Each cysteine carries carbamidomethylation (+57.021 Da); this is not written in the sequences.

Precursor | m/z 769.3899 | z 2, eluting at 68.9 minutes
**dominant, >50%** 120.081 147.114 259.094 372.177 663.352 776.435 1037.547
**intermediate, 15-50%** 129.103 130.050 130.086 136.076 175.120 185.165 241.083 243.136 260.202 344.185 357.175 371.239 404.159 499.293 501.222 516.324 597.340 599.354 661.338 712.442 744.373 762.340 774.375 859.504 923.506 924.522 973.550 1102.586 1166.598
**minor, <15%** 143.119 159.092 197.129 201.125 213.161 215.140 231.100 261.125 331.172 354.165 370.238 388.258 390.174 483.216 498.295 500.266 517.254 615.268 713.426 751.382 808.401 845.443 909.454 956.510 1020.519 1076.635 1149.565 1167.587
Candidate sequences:
  [+27.9949]-TELENFIM[+15.9949]QQIK (good, 90%)
Precursor mass error: +10.3 ppm; Share of listed intensity explained: 69%; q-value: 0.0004; Taxon: Homo sapiens
Explained peaks: 259.094 is b2, 120.081 is immonium F, 372.177 is b3, 663.352 is y5, 776.435 is y6, 147.114 is y1, 1037.547 is y8, 344.185 is a3, 501.222 is b4, 241.083 is b2-H2O, 973.550 is y8-CH4SO, 762.340 is b6, 243.136 is EL internal, 923.506 is y7, 712.442 is y6-CH4SO, 516.324 is y4, 599.354 is y5-CH4SO, 129.103 is y1-H2O, 130.050 is b1, 1166.598 is y9, 130.086 is y1-NH3, 499.293 is y4-NH3, 260.202 is y2, 859.504 is y7-CH4SO, 404.159 is M[+15.9949]QQ internal, 1149.565 is y9-NH3, 215.140 is EL-CO internal, 1020.519 is y8-NH3, 615.268 is b5, 354.165 is b3-H2O, 388.258 is y3, 483.216 is b4-H2O, 231.100 is a2

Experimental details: The sample comes from Homo sapiens. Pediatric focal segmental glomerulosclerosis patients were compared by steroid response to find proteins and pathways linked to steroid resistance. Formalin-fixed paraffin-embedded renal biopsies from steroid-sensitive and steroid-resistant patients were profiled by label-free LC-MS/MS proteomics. Sample details: material: kidney biopsy, formalin-fixed paraffin-embedded; clinical group: focal segmental glomerulosclerosis (children). The protease here was trypsin. Recorded with HCD fragmentation (instrument: Q Exactive HF).